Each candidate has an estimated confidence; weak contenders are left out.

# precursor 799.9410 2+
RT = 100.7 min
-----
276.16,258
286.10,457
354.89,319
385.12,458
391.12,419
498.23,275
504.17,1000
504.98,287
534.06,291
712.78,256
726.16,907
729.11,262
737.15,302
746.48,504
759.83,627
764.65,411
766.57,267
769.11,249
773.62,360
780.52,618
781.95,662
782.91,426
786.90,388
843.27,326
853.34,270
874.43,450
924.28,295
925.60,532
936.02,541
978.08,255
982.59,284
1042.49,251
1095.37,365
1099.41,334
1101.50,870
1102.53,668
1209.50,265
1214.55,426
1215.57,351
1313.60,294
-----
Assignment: [Carbamidomethyl]-LDVINLQEILDTR, probability 75%; another sequence or form, probability 25%
Precursor neutral mass: 1597.867 Da
Peak annotations:
504.17: y4
1101.50: y9
1102.53: y9 13C
746.48: y6
385.12: b3
286.10: b2
874.43: y7
1214.55: y10
391.12: y3
1215.57: y10 13C
1313.60: y11
504.98: y4 13C
982.59: b8
498.23: b4
853.34: b7
276.16: y2

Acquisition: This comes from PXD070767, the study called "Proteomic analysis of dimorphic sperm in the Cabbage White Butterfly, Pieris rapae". Species sampled: Pieris rapae rapae. Recorded for this sample: health: wild-caught adult male. Enzymatic digestion was performed using trypsin. Spectra from Orbitrap Fusion Lumos, fragmentation method CID. Fragment m/z values are accurate only to about 0.5.